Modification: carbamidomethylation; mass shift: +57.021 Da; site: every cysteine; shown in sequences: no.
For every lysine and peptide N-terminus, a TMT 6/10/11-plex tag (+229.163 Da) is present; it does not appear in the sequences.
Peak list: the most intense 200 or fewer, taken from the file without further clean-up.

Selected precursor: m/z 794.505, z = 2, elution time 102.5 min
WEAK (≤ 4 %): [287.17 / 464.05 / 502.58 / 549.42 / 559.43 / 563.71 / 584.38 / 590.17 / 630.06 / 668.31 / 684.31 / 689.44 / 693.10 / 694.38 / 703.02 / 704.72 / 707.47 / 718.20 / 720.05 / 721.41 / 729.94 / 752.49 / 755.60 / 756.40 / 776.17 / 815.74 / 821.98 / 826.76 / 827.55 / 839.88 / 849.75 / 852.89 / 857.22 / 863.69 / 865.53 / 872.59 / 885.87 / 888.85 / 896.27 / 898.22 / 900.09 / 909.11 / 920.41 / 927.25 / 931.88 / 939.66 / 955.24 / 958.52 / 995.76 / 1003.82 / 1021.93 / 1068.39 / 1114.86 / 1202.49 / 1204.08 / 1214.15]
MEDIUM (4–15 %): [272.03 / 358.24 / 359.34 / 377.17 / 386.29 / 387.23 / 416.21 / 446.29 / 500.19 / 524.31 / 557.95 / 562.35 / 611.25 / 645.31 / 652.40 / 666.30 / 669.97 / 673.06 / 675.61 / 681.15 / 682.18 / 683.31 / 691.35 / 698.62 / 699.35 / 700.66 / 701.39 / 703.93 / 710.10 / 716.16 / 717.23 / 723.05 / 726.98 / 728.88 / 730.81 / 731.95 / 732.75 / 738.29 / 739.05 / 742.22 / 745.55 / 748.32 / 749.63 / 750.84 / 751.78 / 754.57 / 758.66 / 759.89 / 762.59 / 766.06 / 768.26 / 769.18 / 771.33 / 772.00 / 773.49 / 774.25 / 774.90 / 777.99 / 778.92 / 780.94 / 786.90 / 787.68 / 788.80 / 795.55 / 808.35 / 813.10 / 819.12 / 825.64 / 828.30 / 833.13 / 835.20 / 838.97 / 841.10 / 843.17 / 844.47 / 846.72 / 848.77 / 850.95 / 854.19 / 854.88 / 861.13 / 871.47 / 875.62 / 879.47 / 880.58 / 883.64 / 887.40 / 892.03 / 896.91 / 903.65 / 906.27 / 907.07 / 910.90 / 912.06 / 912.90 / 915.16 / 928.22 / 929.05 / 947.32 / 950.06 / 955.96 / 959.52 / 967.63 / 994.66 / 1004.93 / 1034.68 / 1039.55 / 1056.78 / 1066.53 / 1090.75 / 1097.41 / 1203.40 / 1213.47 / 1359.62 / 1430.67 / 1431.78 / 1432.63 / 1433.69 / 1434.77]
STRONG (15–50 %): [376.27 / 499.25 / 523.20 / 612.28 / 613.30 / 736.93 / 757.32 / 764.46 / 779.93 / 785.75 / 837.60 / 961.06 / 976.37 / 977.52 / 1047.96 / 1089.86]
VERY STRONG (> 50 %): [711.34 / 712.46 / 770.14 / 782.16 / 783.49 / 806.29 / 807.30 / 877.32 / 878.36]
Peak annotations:
y1 376.27
b3 499.25
y2 523.20
y2 isotope 524.31
b4 612.28
b5 711.34
b6-H2O 764.46
precursor-H2O++ 785.75
y4 806.29
y5 877.32
y6 976.37
Hits: {"GVLLVAPWFK": 0.99}
Mods: only the fixed ones
Matched intensity: 19%
Taxon: Mus musculus
Residues whose order the peaks leave open: G1-L3, P7-W8

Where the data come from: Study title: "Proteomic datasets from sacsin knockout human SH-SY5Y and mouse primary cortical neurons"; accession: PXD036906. The sample originates from Mus musculus. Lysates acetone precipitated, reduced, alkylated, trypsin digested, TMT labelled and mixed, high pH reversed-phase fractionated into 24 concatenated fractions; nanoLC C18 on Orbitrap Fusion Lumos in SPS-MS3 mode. The sample was digested using trypsin. The technique used to fragment the peptides was CID. MS2 resolution: low (0.5 m/z tolerance).